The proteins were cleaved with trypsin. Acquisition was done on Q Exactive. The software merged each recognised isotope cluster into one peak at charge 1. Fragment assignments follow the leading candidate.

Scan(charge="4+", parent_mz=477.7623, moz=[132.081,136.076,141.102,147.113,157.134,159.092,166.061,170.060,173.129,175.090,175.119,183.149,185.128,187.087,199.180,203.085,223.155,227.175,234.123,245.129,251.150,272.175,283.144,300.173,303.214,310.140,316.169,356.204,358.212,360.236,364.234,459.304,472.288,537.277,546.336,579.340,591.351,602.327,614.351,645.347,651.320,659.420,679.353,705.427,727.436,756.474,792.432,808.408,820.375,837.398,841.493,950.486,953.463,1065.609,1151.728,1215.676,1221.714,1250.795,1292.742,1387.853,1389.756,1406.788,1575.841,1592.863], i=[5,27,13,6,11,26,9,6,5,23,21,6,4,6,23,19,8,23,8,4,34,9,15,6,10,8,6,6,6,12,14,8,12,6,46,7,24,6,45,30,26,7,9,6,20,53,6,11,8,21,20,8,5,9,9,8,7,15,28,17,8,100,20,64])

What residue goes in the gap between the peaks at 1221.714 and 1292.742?
Gap 71.028: alanine (A), residue mass 71.037.

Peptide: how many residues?
17 residues in total.

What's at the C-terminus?
Arginine (R).

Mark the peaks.
y1 +R (175.119) | y2 +K (303.214) | y3 +G (360.236) | y4 +V (459.304) | y5 +S (546.336) | y6 +L (659.420) | y7 +P (756.474) | y10 +PPD (1065.609) | y11 +R (1221.714) | y12 +A (1292.742) | y13 +N (1406.788) | y14 +W (1592.863) | b2 +MA (203.085) | b3 +L (316.169) | y13-NH3 (1389.756) | y14-NH3 (1575.841) | a2 (175.090) | int(AL-CO) (157.134) | int(AL) (185.128) | int(LW-CO) (272.175) | int(LW) (300.173) | int(PPD) (310.140) | immonium W (159.092)

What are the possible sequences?
MALWNARPPDPLSVGKR [very high]